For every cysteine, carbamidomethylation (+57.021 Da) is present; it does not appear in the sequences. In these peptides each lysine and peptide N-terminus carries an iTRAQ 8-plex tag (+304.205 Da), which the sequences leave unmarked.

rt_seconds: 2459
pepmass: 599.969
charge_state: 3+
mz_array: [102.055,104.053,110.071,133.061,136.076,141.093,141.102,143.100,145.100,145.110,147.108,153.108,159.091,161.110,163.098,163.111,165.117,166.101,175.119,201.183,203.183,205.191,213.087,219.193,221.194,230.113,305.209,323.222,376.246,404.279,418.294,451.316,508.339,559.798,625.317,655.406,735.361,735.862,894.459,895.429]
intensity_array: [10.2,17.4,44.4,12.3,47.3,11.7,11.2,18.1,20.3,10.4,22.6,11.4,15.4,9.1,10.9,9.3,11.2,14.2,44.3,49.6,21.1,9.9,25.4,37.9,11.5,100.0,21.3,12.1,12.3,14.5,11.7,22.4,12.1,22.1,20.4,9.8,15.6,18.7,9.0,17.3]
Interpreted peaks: 104.053 is immonium M; 133.061 is y1; 136.076 is immonium Y; 213.087 is y2-NH3; 230.113 is y2; 305.209 is tag ion; 559.798 is b8^2+; 625.317 is b9^2+; 735.361 is b11^2+; 735.862 is b11^2+ 13C
Call: SDRPGGLMMYGVPN
Confidence: 85%
Theoretical neutral mass: 1796.8856 Da | Bonds covered: 5 of 13 | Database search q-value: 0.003 | Neutral mass: 1796.885 Da | Termini: one end was not made by the enzyme | Order not shown by the fragments: S1-M8, Y10-G11

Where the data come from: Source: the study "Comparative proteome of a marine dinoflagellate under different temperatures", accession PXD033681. The sample is from Prorocentrum donghaiense. Conditions of this sample: material: cells; medium: K medium in filtered seawater (30 psu); itraq mix: 19, 22, 25 and 28 °C, two biological replicates each. The proteins underwent trypsin digestion. MS2 spectra: HCD, acquired on Q Exactive.